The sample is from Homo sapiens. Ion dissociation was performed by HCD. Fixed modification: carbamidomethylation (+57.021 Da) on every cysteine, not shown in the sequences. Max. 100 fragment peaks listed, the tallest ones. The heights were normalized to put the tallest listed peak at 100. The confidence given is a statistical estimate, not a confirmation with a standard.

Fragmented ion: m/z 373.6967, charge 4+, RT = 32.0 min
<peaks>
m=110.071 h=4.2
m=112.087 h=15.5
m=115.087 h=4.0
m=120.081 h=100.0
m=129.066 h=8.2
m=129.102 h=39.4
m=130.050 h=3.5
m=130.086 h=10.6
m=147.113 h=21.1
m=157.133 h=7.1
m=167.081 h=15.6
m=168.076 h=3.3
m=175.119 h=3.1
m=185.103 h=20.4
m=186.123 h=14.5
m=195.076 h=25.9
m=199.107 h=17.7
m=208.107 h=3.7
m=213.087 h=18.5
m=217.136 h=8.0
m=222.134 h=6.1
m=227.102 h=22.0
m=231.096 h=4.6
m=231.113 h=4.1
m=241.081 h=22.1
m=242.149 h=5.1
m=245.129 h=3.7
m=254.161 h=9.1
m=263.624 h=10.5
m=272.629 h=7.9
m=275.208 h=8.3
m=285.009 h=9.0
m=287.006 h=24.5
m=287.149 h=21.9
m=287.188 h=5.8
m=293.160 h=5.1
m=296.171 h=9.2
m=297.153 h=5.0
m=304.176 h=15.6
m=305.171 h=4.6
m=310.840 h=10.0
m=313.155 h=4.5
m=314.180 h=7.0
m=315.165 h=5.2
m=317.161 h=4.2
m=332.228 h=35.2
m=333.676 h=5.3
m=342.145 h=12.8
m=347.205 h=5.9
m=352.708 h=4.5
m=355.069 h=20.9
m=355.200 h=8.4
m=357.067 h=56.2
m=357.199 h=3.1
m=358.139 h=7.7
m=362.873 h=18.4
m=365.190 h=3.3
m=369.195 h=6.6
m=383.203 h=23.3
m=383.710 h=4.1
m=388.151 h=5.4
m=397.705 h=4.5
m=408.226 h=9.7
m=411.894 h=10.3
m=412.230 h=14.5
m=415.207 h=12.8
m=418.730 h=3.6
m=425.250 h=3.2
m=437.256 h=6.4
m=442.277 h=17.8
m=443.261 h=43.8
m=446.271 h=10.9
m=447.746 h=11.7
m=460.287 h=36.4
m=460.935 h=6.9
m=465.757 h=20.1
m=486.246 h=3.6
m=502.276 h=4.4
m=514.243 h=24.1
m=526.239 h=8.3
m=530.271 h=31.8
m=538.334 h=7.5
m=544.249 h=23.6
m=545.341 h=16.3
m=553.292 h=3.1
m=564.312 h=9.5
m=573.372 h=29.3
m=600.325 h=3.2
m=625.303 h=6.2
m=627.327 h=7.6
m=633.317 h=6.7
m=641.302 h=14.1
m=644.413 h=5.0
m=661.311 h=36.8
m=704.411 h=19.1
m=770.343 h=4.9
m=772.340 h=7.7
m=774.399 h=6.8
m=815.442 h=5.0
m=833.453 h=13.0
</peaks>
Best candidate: EEFRPEMLQGKK
Estimated probability: 99%
Chemical formula: C65H106N18O20S
Monoisotopic mass: 1490.7551 Da
Precursor error: +1.7 ppm
Intensity explained: 52%
Source protein: 11-beta-hydroxysteroid dehydrogenase 1 (HSD11B1, P28845)
Taxon: Homo sapiens
Order taken from the database: none
Matched peaks:
| m/z | ion |
|---|---|
| 120.081 | F immonium |
| 443.261 | y4-NH3 |
| 129.102 | y1-H2O |
| 460.287 | y4 |
| 332.228 | y3 |
| 530.271 | internal EFRP |
| 573.372 | y5 |
| 514.243 | internal RPEM |
| 544.249 | b4-H2O |
| 383.203 | internal RPE |
| 241.081 | b2-H2O |
| 147.113 | y1 |
| 465.757 | y8++ |
| 704.411 | y6 |
| 362.873 | y9+++ |
| 442.277 | y4-H2O |
| 112.087 | R-NH3 immonium |
| 412.230 | y10+++ isotope |
| 641.302 | b5-H2O |
| 833.453 | y7 |
| 130.086 | y1-NH3 |
| 411.894 | y10+++ |
| 310.840 | y8+++ |
| 408.226 | y7-H2O++ |
| 275.208 | y2 |
| 272.629 | b4-H2O++ |
| 358.139 | internal PEM |
| 314.180 | internal QGK |
| 369.195 | precursor-H2O++++ |
| 222.134 | y4-NH3++ |
| 287.188 | y5++ |
| 388.151 | b3-H2O |
| 815.442 | y7-H2O |
| 770.343 | b6-H2O |
| 231.096 | a2 |
| 352.708 | y6++ |
| 365.190 | internal RPE-H2O |